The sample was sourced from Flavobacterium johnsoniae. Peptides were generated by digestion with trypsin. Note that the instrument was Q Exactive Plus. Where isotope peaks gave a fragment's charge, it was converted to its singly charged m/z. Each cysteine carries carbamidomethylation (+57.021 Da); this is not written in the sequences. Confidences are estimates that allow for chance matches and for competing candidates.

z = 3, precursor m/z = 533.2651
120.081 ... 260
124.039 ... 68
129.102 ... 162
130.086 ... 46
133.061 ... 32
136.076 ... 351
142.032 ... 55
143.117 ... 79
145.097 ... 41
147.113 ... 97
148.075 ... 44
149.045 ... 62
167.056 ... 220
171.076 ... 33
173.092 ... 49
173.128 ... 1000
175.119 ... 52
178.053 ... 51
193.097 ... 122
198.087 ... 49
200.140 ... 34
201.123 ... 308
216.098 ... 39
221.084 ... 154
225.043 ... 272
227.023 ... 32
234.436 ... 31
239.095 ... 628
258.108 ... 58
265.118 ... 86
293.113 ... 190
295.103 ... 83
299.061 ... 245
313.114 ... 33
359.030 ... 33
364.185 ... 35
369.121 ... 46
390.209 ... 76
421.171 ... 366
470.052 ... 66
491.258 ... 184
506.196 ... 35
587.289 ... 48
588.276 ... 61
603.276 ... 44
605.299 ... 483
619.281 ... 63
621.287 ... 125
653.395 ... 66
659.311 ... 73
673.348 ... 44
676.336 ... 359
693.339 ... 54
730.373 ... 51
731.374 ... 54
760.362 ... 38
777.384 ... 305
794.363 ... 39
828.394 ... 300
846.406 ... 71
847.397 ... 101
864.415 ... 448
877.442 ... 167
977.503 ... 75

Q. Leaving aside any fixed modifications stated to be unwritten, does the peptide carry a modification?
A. No, none to report.

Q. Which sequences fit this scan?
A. TVYEQISTANTNTR
Confidence: confident
Other contenders: nothing close

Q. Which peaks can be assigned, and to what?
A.
* 136.076 = immonium Y
* 145.097 = int. TA-CO
* 173.092 = int. TA
* 173.128 = a2
* 175.119 = y1
* 198.087 = int. NT-H2O
* 201.123 = b2
* 216.098 = int. NT
* 258.108 = int. EQ
* 265.118 = int. YE-CO
* 293.113 = int. YE
* 364.185 = b3
* 390.209 = y3
* 421.171 = int. YEQ
* 491.258 = y4
* 587.289 = y5-H2O
* 588.276 = y5-NH3
* 603.276 = b5-H2O
* 605.299 = y5
* 621.287 = b5
* 659.311 = y6-NH3
* 676.336 = y6
* 760.362 = y7-NH3
* 777.384 = y7
* 846.406 = y8-H2O
* 847.397 = y8-NH3
* 864.415 = y8
* 977.503 = y9